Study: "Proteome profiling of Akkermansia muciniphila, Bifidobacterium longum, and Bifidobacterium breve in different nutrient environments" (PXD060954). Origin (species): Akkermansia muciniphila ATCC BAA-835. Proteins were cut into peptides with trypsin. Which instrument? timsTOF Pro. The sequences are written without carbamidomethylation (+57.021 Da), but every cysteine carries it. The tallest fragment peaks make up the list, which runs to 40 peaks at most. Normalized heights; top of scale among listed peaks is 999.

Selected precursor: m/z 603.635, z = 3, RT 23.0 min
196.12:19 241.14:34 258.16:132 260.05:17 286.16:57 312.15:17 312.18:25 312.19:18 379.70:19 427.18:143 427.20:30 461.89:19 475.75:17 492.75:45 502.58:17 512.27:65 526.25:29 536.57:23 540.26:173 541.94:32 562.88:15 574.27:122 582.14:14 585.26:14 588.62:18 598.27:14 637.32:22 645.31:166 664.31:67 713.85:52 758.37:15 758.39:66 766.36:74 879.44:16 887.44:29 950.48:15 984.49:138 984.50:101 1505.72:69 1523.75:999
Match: WVPVDDLPELAFDHR, probability 0.99
PTMs: none
Formula: C84H121N21O24
Calculated monoisotopic mass: 1807.8893 Da
Backbone bonds with an ion: 10 of 14
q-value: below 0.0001
Protein match: NUDIX hydrolase (Amuc_0278, B2UMR4)
Position in protein: 133-147
Species: Akkermansia muciniphila
Annotated peaks:
  312.18 y2
  427.20 y3
  574.27 y4
  645.31 y5
  758.39 y6
  379.70 y6 2+
  887.44 y7
  984.49 y8
  492.75 y8 2+
  664.31 y11 2+
  713.85 y12 2+
  1523.75 y13
  286.16 b2
  1505.72 y13-H2O
  258.16 a2
  312.15 int. PVD
  427.18 int. PVDD
  540.26 int. PVDDL
  637.32 int. PVDDLP